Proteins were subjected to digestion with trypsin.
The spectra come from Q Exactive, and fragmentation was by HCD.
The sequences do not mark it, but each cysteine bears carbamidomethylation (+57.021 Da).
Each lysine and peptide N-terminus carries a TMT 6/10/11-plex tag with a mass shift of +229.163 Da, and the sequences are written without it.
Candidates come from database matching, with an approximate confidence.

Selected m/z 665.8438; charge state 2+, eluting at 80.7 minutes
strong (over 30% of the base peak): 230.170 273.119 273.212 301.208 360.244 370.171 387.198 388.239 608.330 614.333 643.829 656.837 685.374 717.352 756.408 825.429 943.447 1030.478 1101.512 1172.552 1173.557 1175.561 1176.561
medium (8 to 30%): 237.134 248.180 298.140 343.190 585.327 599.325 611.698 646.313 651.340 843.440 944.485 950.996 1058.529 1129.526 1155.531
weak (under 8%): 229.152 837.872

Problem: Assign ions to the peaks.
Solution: y3 387.198, y6 646.313, y7 717.352, y9 943.447, y10 1030.478, b1 301.208, b2 388.239, b4 614.333, b5 685.374, b6 756.408, b7 843.440, b8 944.485, b10 2+ 599.325, y2-NH3 273.119, y3-NH3 370.171, b7-H2O 825.429, a1 273.212, a2 360.244, prec-H2O 2+ 656.837, int. PEA 298.140, cleaved tag 230.170

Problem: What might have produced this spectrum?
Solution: ASPEAASTPRD [99%]

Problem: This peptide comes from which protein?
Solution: Protein PML (PML, P29590), residues 402 to 412.

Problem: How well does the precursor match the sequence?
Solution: Taking 665.8437 as the calculated m/z, the error equals +0.2 ppm.